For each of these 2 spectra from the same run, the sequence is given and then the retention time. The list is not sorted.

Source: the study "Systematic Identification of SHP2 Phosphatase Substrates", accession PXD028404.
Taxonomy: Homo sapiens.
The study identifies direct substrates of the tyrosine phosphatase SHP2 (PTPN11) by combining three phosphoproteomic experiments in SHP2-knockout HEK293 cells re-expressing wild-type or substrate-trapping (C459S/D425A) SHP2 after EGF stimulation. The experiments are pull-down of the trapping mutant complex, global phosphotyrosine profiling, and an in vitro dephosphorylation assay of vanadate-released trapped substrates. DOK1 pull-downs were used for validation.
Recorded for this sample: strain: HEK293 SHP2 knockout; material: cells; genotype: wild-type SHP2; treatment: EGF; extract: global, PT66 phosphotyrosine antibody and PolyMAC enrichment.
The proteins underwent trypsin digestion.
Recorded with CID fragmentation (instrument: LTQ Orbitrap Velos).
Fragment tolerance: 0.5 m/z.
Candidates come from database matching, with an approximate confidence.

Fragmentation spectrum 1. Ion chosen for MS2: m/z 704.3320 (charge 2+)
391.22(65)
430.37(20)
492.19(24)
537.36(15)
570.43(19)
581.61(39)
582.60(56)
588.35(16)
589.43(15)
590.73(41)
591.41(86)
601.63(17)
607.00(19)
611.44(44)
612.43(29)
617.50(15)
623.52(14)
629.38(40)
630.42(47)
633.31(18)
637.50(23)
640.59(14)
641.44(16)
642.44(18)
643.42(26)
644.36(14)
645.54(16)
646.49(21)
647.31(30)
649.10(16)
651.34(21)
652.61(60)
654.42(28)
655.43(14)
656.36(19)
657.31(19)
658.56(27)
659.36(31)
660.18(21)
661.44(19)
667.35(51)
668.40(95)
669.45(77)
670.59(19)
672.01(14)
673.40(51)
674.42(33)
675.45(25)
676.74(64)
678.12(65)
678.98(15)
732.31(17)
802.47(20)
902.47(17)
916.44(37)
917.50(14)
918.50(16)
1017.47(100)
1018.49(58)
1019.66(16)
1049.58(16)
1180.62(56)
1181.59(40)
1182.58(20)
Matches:
1. NLYTNEY(ph)VAIK - 0.99
What each peak is:
430.37,y4
673.40,y5
802.47,y6
916.44,y7
1017.47,y8
1180.62,y9
590.73,y9++
647.31,y10++
391.22,b3
492.19,b4
656.36,y5-NH3
588.35,b5-H2O
917.50,y7 M+1
1018.49,y8 M+1
1181.59,y9 M+1
Retention time: 42.2 min

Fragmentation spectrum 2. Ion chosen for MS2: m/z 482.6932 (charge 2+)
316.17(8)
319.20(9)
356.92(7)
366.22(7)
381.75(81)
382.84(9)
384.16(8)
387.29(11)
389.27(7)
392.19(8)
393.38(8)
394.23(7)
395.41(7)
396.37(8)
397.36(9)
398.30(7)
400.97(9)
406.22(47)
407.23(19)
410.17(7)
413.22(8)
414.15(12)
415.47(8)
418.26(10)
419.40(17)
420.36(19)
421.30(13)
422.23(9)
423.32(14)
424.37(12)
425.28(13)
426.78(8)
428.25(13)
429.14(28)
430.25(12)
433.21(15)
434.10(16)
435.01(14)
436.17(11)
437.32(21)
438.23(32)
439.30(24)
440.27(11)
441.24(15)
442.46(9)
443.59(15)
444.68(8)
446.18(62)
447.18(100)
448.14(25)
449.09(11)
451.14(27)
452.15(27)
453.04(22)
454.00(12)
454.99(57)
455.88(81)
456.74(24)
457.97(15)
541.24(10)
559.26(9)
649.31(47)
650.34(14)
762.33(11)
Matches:
1. SDLY(ph)SSGR - 0.99
What each peak is:
319.20,y3
406.22,y4
649.31,y5
762.33,y6
381.75,y6++
316.17,b3
559.26,b4
389.27,y4-NH3
541.24,b4-H2O
650.34,y5 M+1
Retention time: 17.8 min